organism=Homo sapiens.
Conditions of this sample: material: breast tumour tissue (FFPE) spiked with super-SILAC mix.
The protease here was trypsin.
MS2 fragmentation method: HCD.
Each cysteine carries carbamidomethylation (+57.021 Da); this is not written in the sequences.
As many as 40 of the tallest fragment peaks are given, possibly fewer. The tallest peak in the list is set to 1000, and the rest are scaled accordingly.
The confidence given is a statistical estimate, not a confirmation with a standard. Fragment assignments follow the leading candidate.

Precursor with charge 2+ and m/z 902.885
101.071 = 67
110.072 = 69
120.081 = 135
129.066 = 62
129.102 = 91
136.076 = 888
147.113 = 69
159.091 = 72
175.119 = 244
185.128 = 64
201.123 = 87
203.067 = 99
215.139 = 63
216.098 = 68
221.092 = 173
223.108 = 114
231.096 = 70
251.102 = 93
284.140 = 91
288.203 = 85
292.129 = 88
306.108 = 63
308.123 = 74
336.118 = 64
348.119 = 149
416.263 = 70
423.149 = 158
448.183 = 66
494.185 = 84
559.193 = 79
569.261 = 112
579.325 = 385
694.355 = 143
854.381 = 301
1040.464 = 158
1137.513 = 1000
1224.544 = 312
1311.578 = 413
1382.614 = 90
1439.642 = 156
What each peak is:
* 175.119 = y1
* 288.203 = y2
* 416.263 = y3
* 579.325 = y4
* 694.355 = y5
* 854.381 = y6
* 1040.464 = y7
* 1137.513 = y8
* 569.261 = y8^2+
* 1224.544 = y9
* 1311.578 = y10
* 1382.614 = y11
* 1439.642 = y12
* 203.067 = b2
* 423.149 = b4
* 494.185 = b5
* 348.119 = b3-H2O
* 129.066 = internal GA
* 216.098 = internal GAS
* 221.092 = internal YG
* 223.108 = internal SY-CO
* 251.102 = internal SY
* 284.140 = internal PW
* 292.129 = internal YQ
* 308.123 = internal SYG
* 559.193 = internal PWCD
* 101.071 = imm Q
* 136.076 = imm Y
* 159.091 = imm W
Candidate: DSYGASSPWCDYQLR
Chance of being right: 99%
Other candidates: none close
Mods: only the fixed ones | Chemical formula: C78H109N21O27S | Monoisotopic mass: 1803.7522 Da | Bond coverage: 13 of 14 | Species: Homo sapiens | Observed mass: 1803.755 Da